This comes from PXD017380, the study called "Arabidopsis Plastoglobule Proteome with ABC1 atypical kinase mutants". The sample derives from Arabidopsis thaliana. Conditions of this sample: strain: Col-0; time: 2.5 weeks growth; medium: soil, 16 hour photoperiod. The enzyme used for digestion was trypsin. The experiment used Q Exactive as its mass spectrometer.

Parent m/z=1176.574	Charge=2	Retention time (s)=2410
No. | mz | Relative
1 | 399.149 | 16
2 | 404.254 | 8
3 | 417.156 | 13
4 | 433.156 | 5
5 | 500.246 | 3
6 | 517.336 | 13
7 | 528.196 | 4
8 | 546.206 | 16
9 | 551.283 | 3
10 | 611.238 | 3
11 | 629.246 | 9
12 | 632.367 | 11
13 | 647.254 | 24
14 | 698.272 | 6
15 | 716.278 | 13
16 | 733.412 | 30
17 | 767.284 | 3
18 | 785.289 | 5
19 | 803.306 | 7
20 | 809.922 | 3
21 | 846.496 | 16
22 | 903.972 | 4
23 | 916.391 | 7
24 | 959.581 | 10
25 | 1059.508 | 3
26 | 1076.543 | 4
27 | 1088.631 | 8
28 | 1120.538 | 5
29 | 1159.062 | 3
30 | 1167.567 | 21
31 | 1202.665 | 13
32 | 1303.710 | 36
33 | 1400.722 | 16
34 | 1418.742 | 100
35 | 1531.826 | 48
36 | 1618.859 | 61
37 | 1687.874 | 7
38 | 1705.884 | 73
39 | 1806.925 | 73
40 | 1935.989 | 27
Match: [Acetyl]-ASSEETSSIDTNELITDLKEK [fairly high, 85%]; else another sequence or form [very low, 15%]
PTMs: acetylation on the N-terminus
Theoretical neutral mass: 2351.1228 Da
Matched intensity: 93%
Bonds covered: 15 of 20
Observed mass: 2351.133 Da
Peak assignments: 404.254 (y3), 517.336 (y4), 632.367 (y5), 733.412 (y6), 846.496 (y7), 959.581 (y8), 1088.631 (y9), 1202.665 (y10), 1303.710 (y11), 1418.742 (y12), 1531.826 (y13), 1618.859 (y14), 1705.884 (y15), 1806.925 (y16), 903.972 (y16²⁺), 1935.989 (y17), 546.206 (b5), 647.254 (b6), 1400.722 (y12-H2O), 1687.874 (y15-H2O), 399.149 (b4-H2O), 528.196 (b5-H2O), 629.246 (b6-H2O), 716.278 (b7-H2O), 803.306 (b8-H2O), 916.391 (b9-H2O), 1167.567 (p-H2O²⁺), 433.156 (SSEE internal)